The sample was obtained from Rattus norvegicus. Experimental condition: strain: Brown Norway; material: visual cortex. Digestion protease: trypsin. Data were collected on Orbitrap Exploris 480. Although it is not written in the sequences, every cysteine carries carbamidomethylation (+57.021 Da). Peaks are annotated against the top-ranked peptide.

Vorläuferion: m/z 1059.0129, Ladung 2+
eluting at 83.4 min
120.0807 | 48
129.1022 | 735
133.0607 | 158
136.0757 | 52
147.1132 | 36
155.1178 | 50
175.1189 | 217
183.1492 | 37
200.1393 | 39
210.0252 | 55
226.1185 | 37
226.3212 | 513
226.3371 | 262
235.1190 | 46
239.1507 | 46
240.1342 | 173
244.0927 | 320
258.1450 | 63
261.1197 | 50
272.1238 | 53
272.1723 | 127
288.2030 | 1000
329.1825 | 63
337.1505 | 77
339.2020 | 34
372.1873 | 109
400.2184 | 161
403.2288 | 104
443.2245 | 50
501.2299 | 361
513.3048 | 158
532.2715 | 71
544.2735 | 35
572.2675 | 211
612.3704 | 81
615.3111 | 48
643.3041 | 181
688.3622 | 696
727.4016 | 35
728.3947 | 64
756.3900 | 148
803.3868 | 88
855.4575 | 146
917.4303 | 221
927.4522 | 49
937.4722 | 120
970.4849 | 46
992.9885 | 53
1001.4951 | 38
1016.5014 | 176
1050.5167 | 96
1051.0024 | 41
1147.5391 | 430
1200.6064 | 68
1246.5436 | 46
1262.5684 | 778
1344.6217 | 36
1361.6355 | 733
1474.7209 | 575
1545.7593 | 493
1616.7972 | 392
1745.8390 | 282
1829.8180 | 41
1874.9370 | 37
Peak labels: 175.1189 y(1)+ +R, 288.2030 y(2)+ +L, 403.2288 y(3)+ +D, 532.2715 y(4)+ +E, 688.3622 y(6)+ +GV, 803.3868 y(7)+ +D, 917.4303 y(8)+ +N, 1016.5014 y(9)+ +V, 1147.5391 y(10)+ +M, 1262.5684 y(11)+ +D, 1361.6355 y(12)+ +V, 1474.7209 y(13)+ +L, 1545.7593 y(14)+ +A, 1616.7972 y(15)+ +A, 1745.8390 y(16)+ +E, 937.4722 y(17)++ +K, 1001.4951 y(18)++ +Q, 244.0927 b(2)+ +DQ, 372.1873 b(3)+ +K, 501.2299 b(4)+ +E, 572.2675 b(5)+ +A, 643.3041 b(6)+ +A, 756.3900 b(7)+ +L, 855.4575 b(8)+ +V, 970.4849 b(9)+ +D, 1829.8180 b(17)+, 1344.6217 y(12)-NH3+, 992.9885 y(18)-NH3++, 544.2735 a(5)+, 615.3111 a(6)+, 728.3947 a(7)+, 240.1342 internal KE-H2O, 258.1450 internal KE, 272.1238 internal EAA, 329.1825 internal KEA, 400.2184 internal KEAA
Proposed peptides:
1) DQKEAALVDMVNDGVEDLR [secure]
Modifications: none
Error: +0.3 ppm
Backbone bonds with an ion: 17 of 18
Neutral mass: 2116.011 Da
Residues the ladder does not order: G14-V15